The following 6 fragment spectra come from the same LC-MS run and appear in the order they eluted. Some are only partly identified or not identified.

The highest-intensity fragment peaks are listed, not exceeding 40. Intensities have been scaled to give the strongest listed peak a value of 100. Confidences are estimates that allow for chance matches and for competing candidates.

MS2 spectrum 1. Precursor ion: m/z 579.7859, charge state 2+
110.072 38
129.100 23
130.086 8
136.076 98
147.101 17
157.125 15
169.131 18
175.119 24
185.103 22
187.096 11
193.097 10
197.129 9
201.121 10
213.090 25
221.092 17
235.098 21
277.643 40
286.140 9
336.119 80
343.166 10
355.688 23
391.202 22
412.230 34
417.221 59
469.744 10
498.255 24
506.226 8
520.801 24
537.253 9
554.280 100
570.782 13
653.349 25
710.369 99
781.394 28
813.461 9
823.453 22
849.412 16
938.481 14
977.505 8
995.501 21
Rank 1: YGDLGVHGNAR, secure, 99%
Formula: C49H75N17O16 | Error: -0.5 ppm | Intensity explained: 72% | Stretches of unproven order: G8-A10
Peak annotations:
175.119 → y(1)
417.221 → y(4)
554.280 → y(5)
277.643 → y(5)(2+)
653.349 → y(6)
710.369 → y(7)
355.688 → y(7)(2+)
823.453 → y(8)
412.230 → y(8)(2+)
938.481 → y(9)
469.744 → y(9)(2+)
995.501 → y(10)
498.255 → y(10)(2+)
221.092 → b(2)
336.119 → b(3)
506.226 → b(5)
537.253 → y(5)-17
193.097 → a(2)
570.782 → parent-18(2+)
286.140 → internal GDL
110.072 → immonium H
136.076 → immonium Y

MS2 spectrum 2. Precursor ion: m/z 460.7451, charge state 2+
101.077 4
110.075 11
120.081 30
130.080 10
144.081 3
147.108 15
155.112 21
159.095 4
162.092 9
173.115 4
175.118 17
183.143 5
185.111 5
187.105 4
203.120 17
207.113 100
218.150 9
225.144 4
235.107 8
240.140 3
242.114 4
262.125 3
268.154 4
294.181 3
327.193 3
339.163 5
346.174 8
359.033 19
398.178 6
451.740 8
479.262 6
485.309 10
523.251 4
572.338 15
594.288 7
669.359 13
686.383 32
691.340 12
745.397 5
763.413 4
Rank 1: SFNSGPLAK, secure, 98%
Formula: C41H65N11O13 | Error: -0.7 ppm | Intensity explained: 51% | Stretches of unproven order: S1-F2, G5-L7, A8-K9
Peak annotations:
218.150 → y(2)
485.309 → y(5)
572.338 → y(6)
686.383 → y(7)
235.107 → b(2)
669.359 → y(7)-17
207.113 → a(2)
451.740 → parent-18(2+)
242.114 → internal SGP
120.081 → immonium F

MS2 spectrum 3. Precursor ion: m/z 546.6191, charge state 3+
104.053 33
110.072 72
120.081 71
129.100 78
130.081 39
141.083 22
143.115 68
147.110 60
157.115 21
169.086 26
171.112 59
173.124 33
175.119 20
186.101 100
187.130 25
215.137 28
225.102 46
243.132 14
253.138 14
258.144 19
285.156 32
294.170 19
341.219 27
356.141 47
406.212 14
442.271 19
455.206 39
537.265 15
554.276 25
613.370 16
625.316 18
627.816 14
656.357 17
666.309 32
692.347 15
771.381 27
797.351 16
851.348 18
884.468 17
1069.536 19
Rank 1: VANVNANAIDHIQMK, secure, 99%
Formula: C69H116N22O22S | Error: -0.0 ppm | Intensity explained: 31% | Stretches of unproven order: V1-A2, N5-A6, N7-A8, H11-I12, Q13-M14
Peak annotations:
147.110 → y(1)
406.212 → y(3)
656.357 → y(5)
771.381 → y(6)
884.468 → y(7)
1069.536 → y(9)
627.816 → y(11)(2+)
171.112 → b(2)
285.156 → b(3)
666.309 → b(7)-17
104.053 → immonium M
110.072 → immonium H

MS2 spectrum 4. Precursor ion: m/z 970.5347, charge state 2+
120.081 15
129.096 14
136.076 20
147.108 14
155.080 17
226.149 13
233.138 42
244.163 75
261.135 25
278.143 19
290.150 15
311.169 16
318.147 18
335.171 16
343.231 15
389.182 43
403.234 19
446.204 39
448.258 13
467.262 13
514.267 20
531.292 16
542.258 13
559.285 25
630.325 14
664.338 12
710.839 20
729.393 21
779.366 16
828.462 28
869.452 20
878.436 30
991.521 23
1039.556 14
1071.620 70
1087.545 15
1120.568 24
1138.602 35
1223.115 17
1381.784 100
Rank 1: IGPYQPNVPVGVNYVVPK, uncertain, 60%
Peak annotations:
244.163 → y(2)
343.231 → y(3)
1071.620 → y(10)
1381.784 → y(13)
559.285 → b(5)
869.452 → b(8)
542.258 → b(5)-17
531.292 → a(5)
311.169 → internal PNV
318.147 → internal GPY
389.182 → internal PYQ
446.204 → internal GPYQ
467.262 → internal PVGVN
630.325 → internal PVGVNY
136.076 → immonium Y

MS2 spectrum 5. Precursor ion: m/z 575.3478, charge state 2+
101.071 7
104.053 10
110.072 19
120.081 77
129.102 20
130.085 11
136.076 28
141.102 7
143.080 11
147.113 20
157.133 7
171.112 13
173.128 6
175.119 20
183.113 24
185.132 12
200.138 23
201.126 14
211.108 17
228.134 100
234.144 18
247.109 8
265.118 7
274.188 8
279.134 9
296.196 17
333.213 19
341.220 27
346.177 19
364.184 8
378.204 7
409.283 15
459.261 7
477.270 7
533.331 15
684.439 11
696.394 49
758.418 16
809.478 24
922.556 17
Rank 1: LNLLYTVVSK, secure, 99%
Formula: C54H92N12O15 | Error: +0.5 ppm | Intensity explained: 59% | Stretches of unproven order: L1-N2, T6-V7
Peak annotations:
147.113 → y(1)
234.144 → y(2)
333.213 → y(3)
533.331 → y(5)
696.394 → y(6)
809.478 → y(7)
922.556 → y(8)
228.134 → b(2)
341.220 → b(3)
129.102 → y(1)-18
130.085 → y(1)-17
211.108 → b(2)-17
200.138 → a(2)
247.109 → internal YT-18
265.118 → internal YT
346.177 → internal YTV-18
364.184 → internal YTV
378.204 → internal LYT
477.270 → internal LYTV
136.076 → immonium Y

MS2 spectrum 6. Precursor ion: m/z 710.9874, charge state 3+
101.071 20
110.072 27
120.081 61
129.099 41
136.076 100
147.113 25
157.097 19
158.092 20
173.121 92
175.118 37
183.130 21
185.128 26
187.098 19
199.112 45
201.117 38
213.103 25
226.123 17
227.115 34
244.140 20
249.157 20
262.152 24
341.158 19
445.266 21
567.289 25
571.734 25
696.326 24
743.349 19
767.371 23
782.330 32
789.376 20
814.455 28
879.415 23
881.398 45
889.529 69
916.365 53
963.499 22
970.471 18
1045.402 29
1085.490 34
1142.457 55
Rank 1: SPDVGLYGVTPEC[+45.9877]AETYQR, probable, 90%
Formula: C91H139N23O32S2 | Error: +0.3 ppm | Intensity explained: 34% | Stretches of unproven order: S1-G8, V9-T10, T16-Q18
Peak annotations:
175.118 → y(1)
567.289 → y(4)
696.326 → y(5)
767.371 → y(6)
916.365 → y(7)
1045.402 → y(8)
1142.457 → y(9)
571.734 → y(9)(2+)
789.376 → b(8)
158.092 → y(1)-17
157.097 → a(2)
101.071 → immonium Q
136.076 → immonium Y

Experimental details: Sample species: Gallus gallus. Sample details: strain: specific-pathogen-free White Leghorn; material: spleen; time: 4 days post-infection. Peptides were generated by digestion with trypsin. Acquired on Q Exactive.